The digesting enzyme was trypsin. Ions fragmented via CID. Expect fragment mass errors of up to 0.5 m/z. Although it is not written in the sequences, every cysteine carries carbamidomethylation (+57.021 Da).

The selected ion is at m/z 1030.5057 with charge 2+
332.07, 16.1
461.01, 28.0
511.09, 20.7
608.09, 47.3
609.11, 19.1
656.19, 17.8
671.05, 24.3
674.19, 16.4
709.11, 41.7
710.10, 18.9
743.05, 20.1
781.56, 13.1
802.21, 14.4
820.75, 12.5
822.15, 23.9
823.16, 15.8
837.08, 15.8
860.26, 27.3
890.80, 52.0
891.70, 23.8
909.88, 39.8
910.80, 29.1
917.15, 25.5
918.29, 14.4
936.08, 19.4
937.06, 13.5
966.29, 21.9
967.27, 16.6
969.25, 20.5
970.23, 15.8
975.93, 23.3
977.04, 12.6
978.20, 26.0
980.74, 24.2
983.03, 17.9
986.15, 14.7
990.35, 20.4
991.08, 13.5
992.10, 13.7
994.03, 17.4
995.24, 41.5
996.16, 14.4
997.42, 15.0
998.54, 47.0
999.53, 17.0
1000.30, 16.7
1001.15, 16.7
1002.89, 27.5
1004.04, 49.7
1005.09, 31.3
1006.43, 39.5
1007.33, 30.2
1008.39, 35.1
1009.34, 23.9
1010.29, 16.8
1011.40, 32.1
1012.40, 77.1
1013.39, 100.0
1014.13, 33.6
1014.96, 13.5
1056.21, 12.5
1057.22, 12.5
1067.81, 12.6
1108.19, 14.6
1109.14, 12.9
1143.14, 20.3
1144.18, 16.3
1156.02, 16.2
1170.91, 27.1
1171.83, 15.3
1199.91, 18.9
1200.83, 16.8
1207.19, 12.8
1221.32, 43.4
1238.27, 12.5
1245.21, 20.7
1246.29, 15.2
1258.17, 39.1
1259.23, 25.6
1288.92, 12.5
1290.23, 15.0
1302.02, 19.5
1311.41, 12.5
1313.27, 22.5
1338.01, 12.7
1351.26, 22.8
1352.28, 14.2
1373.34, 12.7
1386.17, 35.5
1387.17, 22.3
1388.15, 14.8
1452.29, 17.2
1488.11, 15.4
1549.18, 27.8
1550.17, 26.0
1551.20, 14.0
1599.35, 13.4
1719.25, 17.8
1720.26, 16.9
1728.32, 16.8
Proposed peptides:
  GALVGLYQDSSM(ox)LTFEGQK | very strong, 99%
Modifications: oxidation on M12
Monoisotopic mass: 2058.9932 Da
Matched intensity: 31%
Bond coverage: 14 of 18
Neutral mass: 2058.997 Da
What each peak is:
332.07	y3
461.01	y4
511.09	b6
608.09	y5
609.11	y5 iso1
656.19	b7-H2O
674.19	b7
709.11	y6
710.10	y6 iso1
802.21	b8
822.15	y7
823.16	y7 iso1
860.26	y15++
909.88	y16++
917.15	b9
918.29	b9 iso1
966.29	y17++
969.25	y8
970.23	y8 iso1
1056.21	y9
1143.14	y10
1144.18	y10 iso1
1221.32	b12-NH3
1238.27	b12
1258.17	y11
1259.23	y11 iso1
1351.26	b13
1352.28	b13 iso1
1386.17	y12
1387.17	y12 iso1